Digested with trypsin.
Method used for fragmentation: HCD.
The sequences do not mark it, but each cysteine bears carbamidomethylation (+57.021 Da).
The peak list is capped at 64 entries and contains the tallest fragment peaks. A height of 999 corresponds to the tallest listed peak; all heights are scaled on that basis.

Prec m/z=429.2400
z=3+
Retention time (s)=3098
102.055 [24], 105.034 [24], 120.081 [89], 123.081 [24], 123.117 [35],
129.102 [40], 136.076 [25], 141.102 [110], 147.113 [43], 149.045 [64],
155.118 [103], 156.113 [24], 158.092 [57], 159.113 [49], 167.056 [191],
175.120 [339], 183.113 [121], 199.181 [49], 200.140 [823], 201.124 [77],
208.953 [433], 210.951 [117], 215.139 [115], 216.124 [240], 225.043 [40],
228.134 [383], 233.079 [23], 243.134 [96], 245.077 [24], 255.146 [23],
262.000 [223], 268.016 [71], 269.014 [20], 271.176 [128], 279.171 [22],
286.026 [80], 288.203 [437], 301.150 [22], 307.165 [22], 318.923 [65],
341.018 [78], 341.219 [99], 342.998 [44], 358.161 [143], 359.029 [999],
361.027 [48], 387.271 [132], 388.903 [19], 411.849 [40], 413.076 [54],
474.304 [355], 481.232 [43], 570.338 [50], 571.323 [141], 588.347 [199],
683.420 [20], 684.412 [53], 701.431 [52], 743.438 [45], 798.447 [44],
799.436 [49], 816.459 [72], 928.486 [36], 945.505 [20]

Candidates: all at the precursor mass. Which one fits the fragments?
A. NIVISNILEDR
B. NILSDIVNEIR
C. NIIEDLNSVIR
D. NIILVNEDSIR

Option: C; peptide: NIIEDLNSVIR.

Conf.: almost certain
Peak labels:
- 175.12: y1
- 288.20: y2
- 387.27: y3
- 474.30: y4
- 588.35: y5
- 701.43: y6
- 816.46: y7
- 945.51: y8
- 228.13: b2
- 341.22: b3
- 158.09: y1-17
- 271.18: y2-17
- 570.34: y5-18
- 571.32: y5-17
- 683.42: y6-18
- 684.41: y6-17
- 798.45: y7-18
- 799.44: y7-17
- 200.14: a2
- 215.14: int(IE-28)
- 243.13: int(IE)
- 245.08: int(ED)
- 301.15: int(NSV)
- 358.16: int(IED)
- 102.06: imm. E